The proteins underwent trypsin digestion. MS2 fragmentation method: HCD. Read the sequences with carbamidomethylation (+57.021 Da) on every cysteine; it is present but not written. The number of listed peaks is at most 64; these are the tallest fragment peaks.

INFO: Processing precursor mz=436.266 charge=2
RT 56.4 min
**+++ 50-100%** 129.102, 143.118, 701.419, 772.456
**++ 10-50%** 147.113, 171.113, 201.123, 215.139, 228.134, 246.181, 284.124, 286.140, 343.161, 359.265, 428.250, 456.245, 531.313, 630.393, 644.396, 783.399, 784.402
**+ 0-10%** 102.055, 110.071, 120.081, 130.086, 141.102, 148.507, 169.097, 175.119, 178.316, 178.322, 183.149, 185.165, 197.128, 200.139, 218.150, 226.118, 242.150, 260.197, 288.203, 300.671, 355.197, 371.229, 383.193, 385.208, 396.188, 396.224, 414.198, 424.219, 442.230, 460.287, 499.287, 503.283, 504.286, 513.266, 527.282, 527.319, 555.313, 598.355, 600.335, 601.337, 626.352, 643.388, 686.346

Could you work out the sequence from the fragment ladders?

With a charge of 2+, the precursor at m/z 436.266 amounts to 870.517 Da as a neutral molecule.

In the y series, reading runs from the C-terminus and begins at water plus a proton (19.018):
y1 147.113: +128.095 = K
y2 246.181: +99.068 = V
y3 359.265: +113.084 = L/I
y5 531.313: +172.048 = maybe D + G; order not shown
y6 644.396: +113.083 = L/I
y7 701.419: +57.023 = G
y8 772.456: +71.037 = A
Last y ion to MH+: 99.07 = V

The b ladder begins at 1.007 (a proton) and is read from the N-terminus:
b2 171.113: +170.106 = maybe A + V, or G + L/I; order not shown
b3 228.134: +57.021 = G
b ion 513.266: +285.132 = maybe E + R, or V + W; order not shown
b ion 626.352: +113.086 = L/I
Step from the final b ion to the whole peptide (MH+ - H2O): 227.16 = maybe K + V; order not shown

So far the sequence reads VAGL(172.048 Da)LVK, with masses in place of the unread parts. Read L as L or I.

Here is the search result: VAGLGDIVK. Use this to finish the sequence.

172.048 Da is GD, whose residues add up to 172.048.
Peptide mass: 870.517 Da (calculated).

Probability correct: 99%
Peaks accounted for: 129.102: y1-H2O, 130.086: y1-NH3, 143.118: a2, 147.113: y1, 171.113: b2, 200.139: a3, 228.134: b3, 242.150: internal-AGL, 246.181: y2, 286.140: internal-LGD, 343.161: internal-GLGD, 359.265: y3, 385.208: internal-GDIV, 513.266: b6, 531.313: y5, 598.355: a7, 626.352: b7, 644.396: y6, 701.419: y7, 772.456: y8